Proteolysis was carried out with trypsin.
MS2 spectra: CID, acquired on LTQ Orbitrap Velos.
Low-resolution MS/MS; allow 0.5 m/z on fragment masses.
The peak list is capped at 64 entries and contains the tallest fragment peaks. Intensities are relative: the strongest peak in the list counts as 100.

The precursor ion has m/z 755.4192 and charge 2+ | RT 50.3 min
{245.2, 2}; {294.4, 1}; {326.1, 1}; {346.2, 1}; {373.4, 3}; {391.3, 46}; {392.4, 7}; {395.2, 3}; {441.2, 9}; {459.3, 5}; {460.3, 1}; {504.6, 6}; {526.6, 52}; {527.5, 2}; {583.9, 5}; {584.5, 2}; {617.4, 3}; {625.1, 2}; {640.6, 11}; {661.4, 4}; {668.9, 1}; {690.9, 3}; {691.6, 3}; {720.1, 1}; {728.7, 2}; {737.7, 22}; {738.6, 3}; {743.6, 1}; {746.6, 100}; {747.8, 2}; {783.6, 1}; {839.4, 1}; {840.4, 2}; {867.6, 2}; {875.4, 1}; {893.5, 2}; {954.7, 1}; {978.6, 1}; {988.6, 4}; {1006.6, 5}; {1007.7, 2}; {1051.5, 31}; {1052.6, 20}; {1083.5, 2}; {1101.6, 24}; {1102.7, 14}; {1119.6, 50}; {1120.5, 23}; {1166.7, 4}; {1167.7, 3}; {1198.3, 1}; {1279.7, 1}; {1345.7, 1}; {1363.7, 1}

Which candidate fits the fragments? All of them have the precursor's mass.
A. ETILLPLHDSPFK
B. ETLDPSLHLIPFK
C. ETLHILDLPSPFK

B

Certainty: high, 99%
Matched peaks:
y3 391.3
y5 617.4
y9 1051.5
y9 2+ 526.6
y10 1166.7
y10 2+ 583.9
y11 2+ 640.6
y12 2+ 690.9
b4 459.3
b8 893.5
b9 1006.6
b10 1119.6
b4-H2O 441.2
b9-H2O 988.6
b10-H2O 1101.6
b12-H2O 1345.7
parent-H2O 2+ 746.6
y3 13C 392.4
b4 13C 460.3
b9 13C 1007.7
y9 13C 1052.6
b10-H2O 13C 1102.7
b10 13C 1120.5
y10 13C 1167.7